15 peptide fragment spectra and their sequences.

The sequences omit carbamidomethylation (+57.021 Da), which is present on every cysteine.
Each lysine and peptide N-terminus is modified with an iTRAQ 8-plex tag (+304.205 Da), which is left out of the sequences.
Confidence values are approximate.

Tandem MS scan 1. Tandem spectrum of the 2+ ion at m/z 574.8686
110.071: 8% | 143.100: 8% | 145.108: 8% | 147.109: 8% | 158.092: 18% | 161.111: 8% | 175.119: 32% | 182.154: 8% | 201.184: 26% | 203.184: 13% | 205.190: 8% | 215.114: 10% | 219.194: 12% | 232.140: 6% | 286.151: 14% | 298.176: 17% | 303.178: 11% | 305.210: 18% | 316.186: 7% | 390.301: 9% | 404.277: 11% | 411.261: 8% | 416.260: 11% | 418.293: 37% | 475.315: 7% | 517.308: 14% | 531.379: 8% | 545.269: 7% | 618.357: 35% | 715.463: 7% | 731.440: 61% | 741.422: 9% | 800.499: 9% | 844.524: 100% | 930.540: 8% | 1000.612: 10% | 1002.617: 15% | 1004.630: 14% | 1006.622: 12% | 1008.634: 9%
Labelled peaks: 175.119: y1 +R, 232.140: y2 +G, 303.178: y3 +A, 416.260: y4 +L, 517.308: y5 +T, 618.357: y6 +T, 731.440: y7 +I, 418.293: b1 +I, 531.379: b2 +I, 158.092: y1-NH3, 215.114: y2-NH3, 286.151: y3-NH3, 715.463: b4-H2O, 390.301: a1, 298.176: int. ITT-H2O, 316.186: int. ITT, 305.210: tag ion
Suggested sequence: IITTLAGR, probability 99%
PTMs: only the fixed ones; Intensity explained: 49%; Cleavages seen: 7 of 7; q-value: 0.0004

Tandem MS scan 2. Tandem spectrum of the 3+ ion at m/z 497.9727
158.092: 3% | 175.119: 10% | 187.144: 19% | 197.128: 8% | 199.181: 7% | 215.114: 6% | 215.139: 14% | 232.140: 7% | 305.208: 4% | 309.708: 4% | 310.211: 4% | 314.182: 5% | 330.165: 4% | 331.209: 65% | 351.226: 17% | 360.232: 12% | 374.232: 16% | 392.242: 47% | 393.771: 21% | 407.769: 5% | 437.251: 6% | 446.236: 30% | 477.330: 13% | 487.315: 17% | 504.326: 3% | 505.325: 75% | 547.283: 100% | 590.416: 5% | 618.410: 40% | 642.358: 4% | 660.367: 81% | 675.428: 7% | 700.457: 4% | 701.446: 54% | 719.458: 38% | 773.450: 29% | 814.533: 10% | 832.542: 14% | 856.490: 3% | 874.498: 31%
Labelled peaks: 175.119: y1 +R, 232.140: y2 +G, 331.209: y3 +V, 446.236: y4 +D, 547.283: y5 +T, 660.367: y6 +I, 773.450: y7 +L, 874.498: y8 +T, 392.242: b1 +S, 505.325: b2 +I, 618.410: b3 +L, 719.458: b4 +T, 832.542: b5 +L, 158.092: y1-NH3, 215.114: y2-NH3, 314.182: y3-NH3, 642.358: y6-H2O, 856.490: y8-H2O, 487.315: b2-H2O, 701.446: b4-H2O, 814.533: b5-H2O, 477.330: a2, 590.416: a3, 187.144: int. LT-CO, 197.128: int. LT-H2O, 215.139: int. LT, 330.165: int. ITD
Suggested sequence: SILTLITDVGR, probability 99%
PTMs: only the fixed ones; Intensity explained: 87%; Cleavages seen: 10 of 10; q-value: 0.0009

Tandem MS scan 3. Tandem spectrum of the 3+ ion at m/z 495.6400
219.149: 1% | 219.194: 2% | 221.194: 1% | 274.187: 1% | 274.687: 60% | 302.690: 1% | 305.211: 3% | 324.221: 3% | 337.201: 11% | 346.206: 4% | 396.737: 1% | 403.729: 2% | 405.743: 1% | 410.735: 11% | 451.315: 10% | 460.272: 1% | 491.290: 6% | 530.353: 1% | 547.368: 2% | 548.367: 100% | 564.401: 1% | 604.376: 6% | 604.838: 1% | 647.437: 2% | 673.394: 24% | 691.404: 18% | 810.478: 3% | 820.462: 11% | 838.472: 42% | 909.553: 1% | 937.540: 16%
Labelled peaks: 451.315: y1 +K, 548.367: y2 +P, 274.687: y2^2, 647.437: y3 +V, 324.221: y3^2, 491.290: b1 +W, 604.376: b2 +L, 691.404: b3 +S, 838.472: b4 +F, 937.540: b5 +V, 673.394: b3-H2O, 820.462: b4-H2O, 810.478: a4, 305.211: tag ion
Suggested sequence: WLSFVPK, probability 99%
PTMs: only the fixed ones; Intensity explained: 87%; Cleavages seen: 6 of 6; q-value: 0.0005

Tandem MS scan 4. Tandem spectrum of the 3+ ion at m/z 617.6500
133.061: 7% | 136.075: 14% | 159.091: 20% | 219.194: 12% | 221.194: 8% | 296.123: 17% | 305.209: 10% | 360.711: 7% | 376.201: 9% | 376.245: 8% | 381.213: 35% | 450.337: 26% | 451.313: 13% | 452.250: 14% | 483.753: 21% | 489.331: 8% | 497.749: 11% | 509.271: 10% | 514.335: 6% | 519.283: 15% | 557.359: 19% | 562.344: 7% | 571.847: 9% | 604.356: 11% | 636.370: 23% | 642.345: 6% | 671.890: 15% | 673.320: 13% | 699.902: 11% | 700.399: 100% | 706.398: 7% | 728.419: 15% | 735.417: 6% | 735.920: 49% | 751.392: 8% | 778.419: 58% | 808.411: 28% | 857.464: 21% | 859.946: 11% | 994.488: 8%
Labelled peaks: 133.061: y1 +N, 296.123: y2 +Y, 728.419: y3 +K, 857.464: y4 +E, 376.245: b1 +A, 489.331: b2 +L, 604.356: b3 +D, 751.392: b4 +M[Oxidation], 808.411: b5 +G, 994.488: b6 +W, 778.419: b8^2 +EK, 859.946: b9^2 +Y, 136.075: imm. Y, 159.091: imm. W, 305.209: tag ion
Suggested sequence: ALDM[Oxidation]GWEKYN, probability 90%
PTMs: oxidation on M4; Intensity explained: 35%; Cleavages seen: 9 of 9; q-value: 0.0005

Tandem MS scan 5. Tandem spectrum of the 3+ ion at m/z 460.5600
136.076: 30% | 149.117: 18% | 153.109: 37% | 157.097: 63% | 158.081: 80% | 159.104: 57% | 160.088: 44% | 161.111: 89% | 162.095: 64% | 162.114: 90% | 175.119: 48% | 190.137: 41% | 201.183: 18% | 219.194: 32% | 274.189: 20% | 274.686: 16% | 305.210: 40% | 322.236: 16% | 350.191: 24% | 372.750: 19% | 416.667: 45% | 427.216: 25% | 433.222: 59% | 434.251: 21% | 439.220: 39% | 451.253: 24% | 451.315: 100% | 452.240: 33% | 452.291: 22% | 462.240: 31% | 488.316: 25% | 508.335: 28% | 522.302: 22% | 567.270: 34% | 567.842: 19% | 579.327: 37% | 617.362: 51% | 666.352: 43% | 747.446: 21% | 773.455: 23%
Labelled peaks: 175.119: y1 +R, 522.302: y4 +TVF, 579.327: y5 +G, 666.352: y6 +S, 452.240: b1 +M[Oxidation], 567.270: b2 +D, 439.220: parent-CH4SO^3, 305.210: tag ion
Suggested sequence: M[Oxidation]DM[Oxidation]SGTVFR, probability 90%
PTMs: oxidation on M1 and oxidation on M3; Intensity explained: 19%; Cleavages seen: 6 of 8; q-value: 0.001

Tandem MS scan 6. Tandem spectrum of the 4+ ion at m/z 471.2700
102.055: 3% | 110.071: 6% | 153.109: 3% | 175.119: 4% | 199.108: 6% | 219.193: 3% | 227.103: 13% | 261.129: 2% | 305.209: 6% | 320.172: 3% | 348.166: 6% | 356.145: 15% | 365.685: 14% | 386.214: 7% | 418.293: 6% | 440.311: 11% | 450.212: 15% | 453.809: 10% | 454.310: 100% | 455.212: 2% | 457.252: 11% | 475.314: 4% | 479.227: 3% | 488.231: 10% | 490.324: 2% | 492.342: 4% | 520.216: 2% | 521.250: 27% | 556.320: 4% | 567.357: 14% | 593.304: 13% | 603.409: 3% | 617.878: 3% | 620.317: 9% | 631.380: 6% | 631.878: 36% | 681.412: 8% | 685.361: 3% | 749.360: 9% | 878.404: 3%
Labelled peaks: 175.119: y1 +R, 450.212: y4 +GM[Oxidation]A, 521.250: y5 +A, 261.129: y5^2, 620.317: y6 +V, 749.360: y7 +E, 878.404: y8 +E, 488.231: y9^2 +P, 418.293: b1 +L, 475.314: b2 +G, 454.310: b3^2 +K, 567.357: b5^2 +PE, 631.878: b6^2 +E, 681.412: b7^2 +V, 386.214: y4-CH4SO, 457.252: y5-CH4SO, 556.320: y6-CH4SO, 685.361: y7-CH4SO, 479.227: y9-H2O^2, 199.108: int. PE-CO, 227.103: int. PE, 356.145: int. PEE, 455.212: int. PEEV, 102.055: imm. E
Suggested sequence: LGKPEEVAGM[Oxidation]AR, probability 99%
PTMs: oxidation on M10; Intensity explained: 77%; Cleavages seen: 9 of 11; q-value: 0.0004

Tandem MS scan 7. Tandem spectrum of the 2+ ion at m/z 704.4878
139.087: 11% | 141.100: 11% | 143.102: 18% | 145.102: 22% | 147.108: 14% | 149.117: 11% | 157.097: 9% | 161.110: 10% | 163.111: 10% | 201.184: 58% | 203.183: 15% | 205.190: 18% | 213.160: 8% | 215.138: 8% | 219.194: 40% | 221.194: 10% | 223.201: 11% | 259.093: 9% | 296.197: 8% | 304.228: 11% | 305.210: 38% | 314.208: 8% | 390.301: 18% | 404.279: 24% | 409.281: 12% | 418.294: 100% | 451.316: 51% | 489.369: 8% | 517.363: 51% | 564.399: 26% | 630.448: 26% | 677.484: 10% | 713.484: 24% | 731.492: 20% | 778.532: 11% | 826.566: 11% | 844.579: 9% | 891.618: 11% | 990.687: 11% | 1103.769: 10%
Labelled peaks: 451.316: y1 +K, 564.399: y2 +I, 677.484: y3 +I, 778.532: y4 +T, 891.618: y5 +L, 990.687: y6 +V, 418.294: b1 +I, 517.363: b2 +V, 630.448: b3 +L, 731.492: b4 +T, 844.579: b5 +I, 713.484: b4-H2O, 826.566: b5-H2O, 390.301: a1, 489.369: a2, 213.160: int. VL, 215.138: int. LT, 296.197: int. VLT-H2O, 314.208: int. VLT, 305.210: tag ion
Suggested sequence: IVLTIIK, probability 99%
PTMs: only the fixed ones; Intensity explained: 58%; Cleavages seen: 6 of 6; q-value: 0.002

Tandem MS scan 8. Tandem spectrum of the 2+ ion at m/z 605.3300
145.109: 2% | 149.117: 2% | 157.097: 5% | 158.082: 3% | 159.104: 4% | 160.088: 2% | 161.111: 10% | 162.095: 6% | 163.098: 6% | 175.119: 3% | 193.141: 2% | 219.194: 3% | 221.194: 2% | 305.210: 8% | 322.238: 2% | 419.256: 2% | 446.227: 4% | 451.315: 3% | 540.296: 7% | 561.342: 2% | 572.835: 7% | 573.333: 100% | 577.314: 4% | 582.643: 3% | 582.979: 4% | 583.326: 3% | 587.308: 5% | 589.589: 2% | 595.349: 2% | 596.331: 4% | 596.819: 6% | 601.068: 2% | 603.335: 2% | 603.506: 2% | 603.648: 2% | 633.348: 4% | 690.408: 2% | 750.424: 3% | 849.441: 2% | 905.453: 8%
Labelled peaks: 175.119: y1 +R, 577.314: y5, 419.256: b1 +N, 633.348: b3 +VD, 573.333: parent-CH4SO^2, 596.331: parent-H2O^2, 596.819: parent-NH3^2, 305.210: tag ion
Suggested sequence: NVDM[Oxidation]LAAR, probability 90%
PTMs: oxidation on M4; Intensity explained: 54%; Cleavages seen: 3 of 7; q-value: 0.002

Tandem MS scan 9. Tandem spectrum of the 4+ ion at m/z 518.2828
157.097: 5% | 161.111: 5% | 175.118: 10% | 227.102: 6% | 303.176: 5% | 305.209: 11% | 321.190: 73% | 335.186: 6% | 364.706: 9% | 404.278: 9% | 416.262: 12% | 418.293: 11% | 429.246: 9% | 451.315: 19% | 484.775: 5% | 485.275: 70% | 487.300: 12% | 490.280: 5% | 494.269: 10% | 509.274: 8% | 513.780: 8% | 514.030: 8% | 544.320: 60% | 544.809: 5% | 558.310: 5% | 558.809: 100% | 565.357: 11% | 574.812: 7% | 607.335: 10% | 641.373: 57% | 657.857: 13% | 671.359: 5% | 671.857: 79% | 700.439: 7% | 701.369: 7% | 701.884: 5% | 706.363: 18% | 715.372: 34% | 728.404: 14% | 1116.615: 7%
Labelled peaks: 175.118: y1 +R, 303.176: y2 +Q, 416.262: y3 +L, 487.300: y4 +A, 544.320: y5 +G, 641.373: y6 +P, 321.190: y6^2, 728.404: y7 +S, 364.706: y7^2, 404.278: b1 +V, 485.275: b5^2, 1116.615: b6 +F, 558.809: b6^2, 607.335: b7^2 +P, 671.857: b8^2 +E, 715.372: b9^2 +S, 706.363: b9-H2O^2, 513.780: parent-H2O^4, 514.030: parent-NH3^4, 227.102: int. PE
Suggested sequence: VFRFDFPESPGALQR, probability 99%
PTMs: only the fixed ones; Intensity explained: 79%; Cleavages seen: 11 of 14; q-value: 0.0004

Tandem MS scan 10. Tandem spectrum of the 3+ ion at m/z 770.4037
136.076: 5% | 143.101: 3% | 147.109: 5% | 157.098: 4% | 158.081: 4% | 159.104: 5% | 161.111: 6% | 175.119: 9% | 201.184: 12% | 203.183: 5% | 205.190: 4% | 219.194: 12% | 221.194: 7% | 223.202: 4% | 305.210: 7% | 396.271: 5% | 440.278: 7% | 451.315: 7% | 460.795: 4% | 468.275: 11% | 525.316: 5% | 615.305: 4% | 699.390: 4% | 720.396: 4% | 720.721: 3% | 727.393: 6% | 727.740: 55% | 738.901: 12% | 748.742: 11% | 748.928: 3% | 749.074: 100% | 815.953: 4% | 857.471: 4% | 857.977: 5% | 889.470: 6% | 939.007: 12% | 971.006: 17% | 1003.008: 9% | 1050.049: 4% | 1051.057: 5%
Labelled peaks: 175.119: y1 +R, 396.271: y4^2 +ALK, 460.795: y5^2 +E, 525.316: y6^2 +E, 468.275: b1 +Y, 615.305: b2 +M[Oxidation], 440.278: a1, 749.074: parent-CH4SO^3, 136.076: imm. Y, 305.210: tag ion
Suggested sequence: YM[Oxidation]LQAGM[Oxidation]EEEALKR, probability 90%
PTMs: oxidation on M2 and oxidation on M7; Intensity explained: 40%; Cleavages seen: 6 of 13; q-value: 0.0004

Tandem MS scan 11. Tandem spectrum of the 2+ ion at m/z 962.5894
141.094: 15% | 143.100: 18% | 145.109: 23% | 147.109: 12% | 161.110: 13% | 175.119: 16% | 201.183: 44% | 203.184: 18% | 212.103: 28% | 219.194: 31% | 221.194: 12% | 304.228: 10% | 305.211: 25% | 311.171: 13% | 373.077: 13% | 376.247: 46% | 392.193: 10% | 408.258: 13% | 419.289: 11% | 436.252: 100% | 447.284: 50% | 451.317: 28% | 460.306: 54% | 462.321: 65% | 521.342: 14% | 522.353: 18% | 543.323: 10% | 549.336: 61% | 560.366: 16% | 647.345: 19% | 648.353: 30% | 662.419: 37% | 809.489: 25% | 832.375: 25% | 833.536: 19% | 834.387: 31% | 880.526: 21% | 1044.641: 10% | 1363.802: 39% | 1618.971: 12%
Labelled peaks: 451.317: y1 +K, 522.353: y2 +A, 833.536: y5 +PTI, 1044.641: y7 +PN, 436.252: b1 +M, 549.336: b2 +I, 662.419: b3 +I, 809.489: b4 +F, 880.526: b5 +A, 408.258: a1, 521.342: a2, 305.211: tag ion
Suggested sequence: MIIFAPNPTIAK, probability 90%
PTMs: only the fixed ones; Intensity explained: 35%; Cleavages seen: 8 of 11; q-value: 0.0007

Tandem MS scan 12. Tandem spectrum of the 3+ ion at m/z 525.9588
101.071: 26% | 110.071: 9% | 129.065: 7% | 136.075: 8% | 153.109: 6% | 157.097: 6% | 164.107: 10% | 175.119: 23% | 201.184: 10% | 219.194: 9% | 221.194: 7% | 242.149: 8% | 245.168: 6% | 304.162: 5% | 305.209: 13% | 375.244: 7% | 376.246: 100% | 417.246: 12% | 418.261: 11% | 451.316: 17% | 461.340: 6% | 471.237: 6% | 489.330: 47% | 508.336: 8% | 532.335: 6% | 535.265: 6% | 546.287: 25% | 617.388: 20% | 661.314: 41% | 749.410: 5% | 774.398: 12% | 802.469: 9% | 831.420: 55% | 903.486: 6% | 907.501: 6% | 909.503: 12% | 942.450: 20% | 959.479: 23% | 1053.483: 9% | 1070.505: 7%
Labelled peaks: 175.119: y1 +R, 304.162: y2 +E, 417.246: y3 +L, 546.287: y4 +E, 661.314: y5 +D, 774.398: y6 +L, 831.420: y7 +G, 959.479: y8 +Q, 376.246: b1 +A, 489.330: b2 +L, 617.388: b3 +Q, 802.469: b5 +QG, 942.450: y8-NH3, 471.237: y8-H2O^2, 1070.505: y9-NH3, 535.265: y9-H2O^2, 461.340: a2, 242.149: int. LQ, 101.071: imm. Q
Suggested sequence: ALQQGLDELER, probability 99%
PTMs: only the fixed ones; Intensity explained: 72%; Cleavages seen: 10 of 10; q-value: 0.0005

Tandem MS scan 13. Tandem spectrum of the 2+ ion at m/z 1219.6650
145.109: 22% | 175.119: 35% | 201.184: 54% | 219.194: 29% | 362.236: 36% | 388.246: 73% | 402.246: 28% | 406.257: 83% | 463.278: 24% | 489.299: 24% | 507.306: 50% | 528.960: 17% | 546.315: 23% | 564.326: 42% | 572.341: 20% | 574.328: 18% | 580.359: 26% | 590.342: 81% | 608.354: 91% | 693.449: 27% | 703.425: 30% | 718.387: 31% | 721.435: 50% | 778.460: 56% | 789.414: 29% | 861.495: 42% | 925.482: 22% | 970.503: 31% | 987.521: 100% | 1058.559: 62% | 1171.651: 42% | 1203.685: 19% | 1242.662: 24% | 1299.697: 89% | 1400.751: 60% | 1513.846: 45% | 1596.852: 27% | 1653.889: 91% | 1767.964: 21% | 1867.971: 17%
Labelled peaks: 175.119: y1 +R, 402.246: y4 +VAG, 574.328: y6 +AT, 718.387: y8 +GS, 789.414: y9 +A, 987.521: y11 +PT, 1058.559: y12 +A, 1171.651: y13 +L, 1242.662: y14 +A, 1299.697: y15 +G, 1400.751: y16 +T, 1513.846: y17 +L, 406.257: b1 +T, 507.306: b2 +T, 608.354: b3 +T, 721.435: b4 +I, 778.460: b5 +G, 925.482: b6 +M[Oxidation], 970.503: y11-NH3, 1653.889: y19-CH4SO, 489.299: b2-H2O, 590.342: b3-H2O, 703.425: b4-H2O, 861.495: b6-CH4SO, 1203.685: b10-CH4SO, 580.359: a3
Suggested sequence: TTTIGM[Oxidation]LTGALAPTAGSATVAGR, probability 99%
PTMs: oxidation on M6; Intensity explained: 74%; Cleavages seen: 17 of 22; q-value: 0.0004

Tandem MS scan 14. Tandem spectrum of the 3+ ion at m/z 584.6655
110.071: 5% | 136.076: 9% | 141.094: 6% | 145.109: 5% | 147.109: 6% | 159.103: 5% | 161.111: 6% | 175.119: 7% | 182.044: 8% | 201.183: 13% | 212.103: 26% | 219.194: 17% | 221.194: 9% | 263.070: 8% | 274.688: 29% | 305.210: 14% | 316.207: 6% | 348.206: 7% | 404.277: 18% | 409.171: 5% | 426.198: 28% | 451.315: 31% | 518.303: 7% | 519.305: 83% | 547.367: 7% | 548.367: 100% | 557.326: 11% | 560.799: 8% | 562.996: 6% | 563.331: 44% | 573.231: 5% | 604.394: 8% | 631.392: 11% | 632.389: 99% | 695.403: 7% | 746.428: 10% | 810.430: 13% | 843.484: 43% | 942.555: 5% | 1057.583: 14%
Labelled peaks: 451.315: y1 +K, 548.367: y2 +P, 274.688: y2^2, 695.403: y3 +M[Oxidation], 348.206: y3^2, 810.430: y4 +D, 560.799: y7^2 +PNV, 404.277: b1 +V, 519.305: b2 +D, 632.389: b3 +I, 843.484: b5 +PN, 942.555: b6 +V, 1057.583: b7 +D, 316.207: y3-CH4SO^2, 746.428: y4-CH4SO, 604.394: a3, 563.331: parent-CH4SO^3, 212.103: int. PN, 263.070: int. DM[Oxidation], 426.198: int. PNVD, 573.231: int. PNVDM[Oxidation], 305.210: tag ion
Suggested sequence: VDIPNVDM[Oxidation]PK, probability 99%
PTMs: oxidation on M8; Intensity explained: 81%; Cleavages seen: 8 of 9; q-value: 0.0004

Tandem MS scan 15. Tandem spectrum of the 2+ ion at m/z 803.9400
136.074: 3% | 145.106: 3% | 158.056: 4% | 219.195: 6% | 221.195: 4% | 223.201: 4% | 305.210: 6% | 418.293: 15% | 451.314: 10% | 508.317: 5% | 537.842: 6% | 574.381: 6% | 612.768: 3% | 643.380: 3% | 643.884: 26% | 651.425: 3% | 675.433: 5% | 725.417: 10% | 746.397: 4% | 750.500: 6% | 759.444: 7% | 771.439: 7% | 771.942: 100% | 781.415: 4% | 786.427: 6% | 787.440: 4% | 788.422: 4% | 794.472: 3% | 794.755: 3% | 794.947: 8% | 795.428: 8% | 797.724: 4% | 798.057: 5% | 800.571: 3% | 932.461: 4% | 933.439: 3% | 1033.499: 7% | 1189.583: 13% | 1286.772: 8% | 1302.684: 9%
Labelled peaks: 932.461: y8, 1033.499: y9 +T, 1189.583: y11 +GV, 418.293: b1 +L, 574.381: b3 +GV, 675.433: b4 +T, 771.942: parent-CH4SO^2, 794.947: parent-H2O^2, 795.428: parent-NH3^2, 305.210: tag ion
Suggested sequence: LGVTPEM[Oxidation]LEAAR, probability 90%
PTMs: oxidation on M7; Intensity explained: 50%; Cleavages seen: 3 of 11; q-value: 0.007

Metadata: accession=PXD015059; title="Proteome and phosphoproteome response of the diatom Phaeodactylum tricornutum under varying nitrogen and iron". Species of origin: Phaeodactylum tricornutum. The diatom Phaeodactylum tricornutum was grown under varying iron levels over a diel cycle, or under short-term nitrogen changes with different nitrogen sources. The proteome and phosphoproteome were profiled with iTRAQ labelling to find phosphorylation changes tied to nutrient status. Protease for the digest: trypsin. Instrument used: LTQ Orbitrap Velos.